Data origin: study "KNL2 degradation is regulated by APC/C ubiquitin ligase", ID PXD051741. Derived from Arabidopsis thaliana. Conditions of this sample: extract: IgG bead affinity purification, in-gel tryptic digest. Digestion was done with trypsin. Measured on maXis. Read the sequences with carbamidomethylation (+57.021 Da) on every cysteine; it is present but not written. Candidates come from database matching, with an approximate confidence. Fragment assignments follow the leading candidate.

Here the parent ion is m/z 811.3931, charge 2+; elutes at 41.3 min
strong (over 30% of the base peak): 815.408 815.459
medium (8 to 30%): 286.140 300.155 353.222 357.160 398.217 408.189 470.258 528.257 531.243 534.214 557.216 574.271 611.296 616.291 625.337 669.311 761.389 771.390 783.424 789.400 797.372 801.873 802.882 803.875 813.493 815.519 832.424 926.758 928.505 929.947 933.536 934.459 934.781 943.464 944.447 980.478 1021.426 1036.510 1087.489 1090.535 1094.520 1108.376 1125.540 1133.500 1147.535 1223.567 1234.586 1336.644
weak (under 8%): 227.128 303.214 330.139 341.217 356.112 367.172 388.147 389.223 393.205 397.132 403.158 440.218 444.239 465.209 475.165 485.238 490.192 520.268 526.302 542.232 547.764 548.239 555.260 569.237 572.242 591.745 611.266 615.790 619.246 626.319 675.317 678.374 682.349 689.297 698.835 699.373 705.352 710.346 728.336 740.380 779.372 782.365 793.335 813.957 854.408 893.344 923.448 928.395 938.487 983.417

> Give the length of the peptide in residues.
Residues: 15.

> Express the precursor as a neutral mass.
1620.772 Da, calculated as (m/z − 1.00728) × 2.

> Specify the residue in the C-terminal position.
That is lysine (K).

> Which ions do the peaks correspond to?
y8-NH3 (815.408), y8 (832.424), b11 (1147.535), y10 (1094.520), b3 (286.140), y7 (761.389), y11 (1223.567), precursor-NH3 2+ (802.882), y12 (1336.644), b5 (528.257), b9-H2O (944.447), y2 (303.214), y10 2+ (547.764)

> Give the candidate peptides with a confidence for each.
DGILEDFATQGGDRK
Certainty: secure

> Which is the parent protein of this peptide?
Tubulin gamma-2 chain (TUBG2, P38558), residues 34 to 48; number of other genes with the same peptide: 1.